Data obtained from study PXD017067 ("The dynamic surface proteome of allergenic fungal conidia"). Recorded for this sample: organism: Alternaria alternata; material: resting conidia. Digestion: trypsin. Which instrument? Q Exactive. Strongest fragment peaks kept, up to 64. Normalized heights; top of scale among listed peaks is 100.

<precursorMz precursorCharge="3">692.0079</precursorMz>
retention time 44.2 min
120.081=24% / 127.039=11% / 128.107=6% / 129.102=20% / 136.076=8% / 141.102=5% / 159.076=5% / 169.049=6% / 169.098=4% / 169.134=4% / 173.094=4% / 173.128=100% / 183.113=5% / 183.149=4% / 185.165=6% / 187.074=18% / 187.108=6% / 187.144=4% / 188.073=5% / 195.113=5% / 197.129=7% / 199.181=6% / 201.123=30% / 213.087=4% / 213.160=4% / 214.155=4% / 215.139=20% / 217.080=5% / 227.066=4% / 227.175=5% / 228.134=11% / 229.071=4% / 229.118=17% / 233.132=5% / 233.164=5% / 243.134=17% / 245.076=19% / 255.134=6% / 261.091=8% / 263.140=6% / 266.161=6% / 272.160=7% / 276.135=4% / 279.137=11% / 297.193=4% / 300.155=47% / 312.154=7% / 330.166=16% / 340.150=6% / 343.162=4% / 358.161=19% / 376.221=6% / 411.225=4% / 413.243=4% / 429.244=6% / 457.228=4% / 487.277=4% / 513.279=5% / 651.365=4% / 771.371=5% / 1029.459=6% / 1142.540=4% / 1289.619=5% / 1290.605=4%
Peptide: TVEDLVQFIEENGSHKASA (90%)
Modified residues: none | Calculated monoisotopic mass: 2073.0015 Da | Precursor error: +0.2 ppm | Share of listed intensity explained: 39% | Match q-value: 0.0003 | Observed mass: 2073.002 Da | Order taken from the database: T1-V2, D4-Q7, N12-S14, K16-A19
Assignments:
120.081,Imm-F
159.076,y2-H2O
173.128,a2
183.113,b2-H2O
201.123,b2
312.154,b3-H2O
330.166,b3
340.150,int EDL-H2O
358.161,int EDL
376.221,y4
457.228,int VEDL
513.279,y5
771.371,y8
1029.459,y10
1142.540,y11
1289.619,y12